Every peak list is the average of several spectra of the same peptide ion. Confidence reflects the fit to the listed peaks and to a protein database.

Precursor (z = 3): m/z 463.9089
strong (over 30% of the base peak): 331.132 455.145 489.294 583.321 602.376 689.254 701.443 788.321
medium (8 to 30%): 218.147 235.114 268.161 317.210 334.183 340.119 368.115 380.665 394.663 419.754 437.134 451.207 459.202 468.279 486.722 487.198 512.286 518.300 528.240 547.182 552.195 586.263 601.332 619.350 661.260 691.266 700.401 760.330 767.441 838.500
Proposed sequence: SDHDPHVIATVAK
P(correct): 99%
PTMs: none
Elemental formula: C60H96N18O20
Monoisotopic mass: 1388.7048 Da
Cleavages seen: 9 of 12
Order not shown by the fragments: S1-H3, A12-K13
Labelled peaks: y_2 (218.147), y_3 (317.210), y_5 (489.294), y_6 (602.376), y_7 (701.443), y_8 (838.500), y_8²⁺ (419.754), y_9²⁺ (468.279), b_3 (340.119), b_4 (455.145), b_5 (552.195), b_6 (689.254), b_7 (788.321), b_7²⁺ (394.663), b_8²⁺ (451.207), b_9²⁺ (486.722), b_4-H2O (437.134), b_10-H2O²⁺ (528.240), a_6 (661.260), a_7 (760.330), int(PH) (235.114), int(PHV) (334.183), int(DHD) (368.115), int(HDPH) (487.198), int(PHVIA) (518.300), int(PHVIAT) (619.350)

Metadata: The sample was taken from Zea mays. Fragmentation = CID.